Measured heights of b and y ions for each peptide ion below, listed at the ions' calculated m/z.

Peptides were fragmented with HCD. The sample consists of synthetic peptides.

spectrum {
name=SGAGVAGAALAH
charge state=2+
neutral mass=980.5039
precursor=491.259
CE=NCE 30
│ MZ │ norm. int. │ annotation │
│ 145.061 │ 0.23 │ b2 │
│ 156.077 │ 0.33 │ y1 │
│ 216.098 │ 0.17 │ b3 │
│ 227.114 │ 0.34 │ y2 │
│ 270.150 │ 0.11 │ y6++ │
│ 273.119 │ 0.46 │ b4 │
│ 305.669 │ 0.02 │ y7++ │
│ 340.198 │ 0.11 │ y3 │
│ 372.188 │ 0.22 │ b5 │
│ 411.235 │ 0.11 │ y4 │
│ 443.225 │ 0.05 │ b6 │
│ 482.272 │ 0.13 │ y5 │
│ 539.294 │ 0.52 │ y6 │
│ 610.331 │ 1.00 │ y7 │
│ 709.399 │ 0.10 │ y8 │
│ 766.421 │ 0.20 │ y9 │
│ 837.458 │ 0.03 │ y10 │
}

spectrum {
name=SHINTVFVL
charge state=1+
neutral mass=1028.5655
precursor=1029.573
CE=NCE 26
│ MZ │ norm. int. │ annotation │
│ 225.098 │ 0.13 │ b2 │
│ 338.182 │ 0.21 │ b3 │
│ 452.225 │ 0.19 │ b4 │
│ 553.273 │ 0.35 │ b5 │
│ 652.341 │ 0.76 │ b6 │
│ 799.410 │ 0.80 │ b7 │
│ 805.482 │ 0.05 │ y7 │
│ 898.478 │ 1.00 │ b8 │
}

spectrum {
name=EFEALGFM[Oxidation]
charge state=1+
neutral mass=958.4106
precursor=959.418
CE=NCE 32
│ MZ │ norm. int. │ annotation │
│ 166.053 │ 1.00 │ y1 │
│ 277.118 │ 0.41 │ b2 │
│ 313.122 │ 0.61 │ y2 │
│ 370.143 │ 0.34 │ y3 │
│ 406.161 │ 0.41 │ b3 │
│ 477.198 │ 0.22 │ b4 │
│ 483.227 │ 0.35 │ y4 │
│ 554.264 │ 0.10 │ y5 │
│ 590.282 │ 0.05 │ b5 │
│ 647.304 │ 0.07 │ b6 │
}